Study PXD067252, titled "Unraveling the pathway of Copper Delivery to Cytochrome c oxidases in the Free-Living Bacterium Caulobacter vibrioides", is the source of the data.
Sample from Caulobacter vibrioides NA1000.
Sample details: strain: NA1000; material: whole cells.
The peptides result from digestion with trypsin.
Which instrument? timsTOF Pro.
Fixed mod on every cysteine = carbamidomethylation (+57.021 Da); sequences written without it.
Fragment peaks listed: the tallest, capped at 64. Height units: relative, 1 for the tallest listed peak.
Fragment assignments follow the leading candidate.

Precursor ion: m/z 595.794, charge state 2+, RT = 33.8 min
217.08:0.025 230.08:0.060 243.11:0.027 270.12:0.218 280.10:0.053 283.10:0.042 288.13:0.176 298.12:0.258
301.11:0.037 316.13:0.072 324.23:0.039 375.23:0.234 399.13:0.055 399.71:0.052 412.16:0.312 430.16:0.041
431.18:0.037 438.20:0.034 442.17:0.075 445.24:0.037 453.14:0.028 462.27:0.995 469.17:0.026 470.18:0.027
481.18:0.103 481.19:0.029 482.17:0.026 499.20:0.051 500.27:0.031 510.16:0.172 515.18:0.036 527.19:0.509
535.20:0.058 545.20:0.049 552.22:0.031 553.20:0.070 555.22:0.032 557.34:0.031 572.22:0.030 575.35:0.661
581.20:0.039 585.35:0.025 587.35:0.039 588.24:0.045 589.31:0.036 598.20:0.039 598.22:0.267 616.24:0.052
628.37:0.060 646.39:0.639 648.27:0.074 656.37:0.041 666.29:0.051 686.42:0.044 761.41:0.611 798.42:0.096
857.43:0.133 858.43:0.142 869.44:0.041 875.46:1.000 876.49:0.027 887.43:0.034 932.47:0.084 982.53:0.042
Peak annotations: 375.23 is y(3) | 462.27 is y(4) | 575.35 is y(5) | 646.39 is y(6) | 761.41 is y(7) | 875.46 is y(8) | 316.13 is b(2) | 545.20 is b(4) | 616.24 is b(5) | 445.24 is y(4)-NH3 | 557.34 is y(5)-H2O | 858.43 is y(8)-NH3 | 298.12 is b(2)-H2O | 412.16 is b(3)-H2O | 527.19 is b(4)-H2O | 598.22 is b(5)-H2O | 288.13 is a(2) | 588.24 is a(5) | 230.08 is ND internal
Proposed sequence: EWNDAISSIR
Estimated probability: 99%
Modifications: none
Intensity explained: 72%
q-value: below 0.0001
Protein match: Beta/gamma crystallin family protein (CCNA_01076, A0A0H3C6F3)
Protein positions: 191-200
Stretches of unproven order: E1-W2, S8-R10